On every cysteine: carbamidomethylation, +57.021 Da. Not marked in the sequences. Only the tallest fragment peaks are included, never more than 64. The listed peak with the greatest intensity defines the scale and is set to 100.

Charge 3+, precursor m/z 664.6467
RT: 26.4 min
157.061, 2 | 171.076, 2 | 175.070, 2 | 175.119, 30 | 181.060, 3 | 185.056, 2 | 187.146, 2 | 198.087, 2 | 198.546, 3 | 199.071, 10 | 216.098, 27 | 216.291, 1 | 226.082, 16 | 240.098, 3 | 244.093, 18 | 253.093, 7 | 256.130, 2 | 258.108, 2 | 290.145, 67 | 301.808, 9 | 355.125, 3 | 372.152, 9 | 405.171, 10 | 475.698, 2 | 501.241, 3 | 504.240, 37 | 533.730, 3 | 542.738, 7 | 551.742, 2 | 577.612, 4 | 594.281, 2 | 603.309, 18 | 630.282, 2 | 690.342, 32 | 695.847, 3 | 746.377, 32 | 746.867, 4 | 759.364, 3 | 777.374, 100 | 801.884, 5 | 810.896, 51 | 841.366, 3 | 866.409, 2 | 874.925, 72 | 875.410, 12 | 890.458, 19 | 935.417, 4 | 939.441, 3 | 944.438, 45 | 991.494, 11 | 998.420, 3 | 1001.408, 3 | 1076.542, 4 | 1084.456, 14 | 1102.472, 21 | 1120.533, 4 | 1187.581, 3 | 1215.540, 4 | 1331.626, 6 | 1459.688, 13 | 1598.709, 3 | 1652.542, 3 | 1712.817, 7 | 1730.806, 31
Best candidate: NEQETNRETISSVVDDR [99%]
Calculated monoisotopic mass: 1990.9192 Da | Precursor mass error: -0.5 ppm | Share of listed intensity explained: 79% | Source protein: Beta-glucosidase cel3A (SMACR_05638, A0A8S8ZIP8) | Taxon: Sordaria macrospora | Peptide ends: one end was not made by the enzyme | Order not fixed by the main ion series: N6-R7
Interpreted peaks:
175.119  y1+
290.145  y2+
405.171  y3+
504.240  y4+
603.309  y5+
690.342  y6+
777.374  y7+
890.458  y8+
991.494  y9+
1120.533  y10+
695.847  y12++
746.377  y13++
810.896  y14++
874.925  y15++
939.441  y16++
244.093  b2+
372.152  b3+
1102.472  b9+
551.742  b9++
759.364  y7-H2O+
801.884  y14-H2O++
1730.806  y15-H2O+
866.409  y15-NH3++
226.082  b2-H2O+
355.125  b3-NH3+
1084.456  b9-H2O+
542.738  b9-H2O++
216.098  a2+
157.061  internal-SS-H2O
175.070  internal-SS
240.098  internal-EQ-H2O
258.108  internal-EQ
501.241  internal-ETNR

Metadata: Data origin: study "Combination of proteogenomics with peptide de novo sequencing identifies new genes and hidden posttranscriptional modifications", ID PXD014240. The sample originates from Sordaria macrospora. Recorded for this sample: strain: R19027 (wild type); genotype: wild type; genome: PRJNA391581; material: mycelium; time: 7 days; medium: BMM liquid medium; method: trypsin digestion, pH 8. Peptides were generated by digestion with trypsin.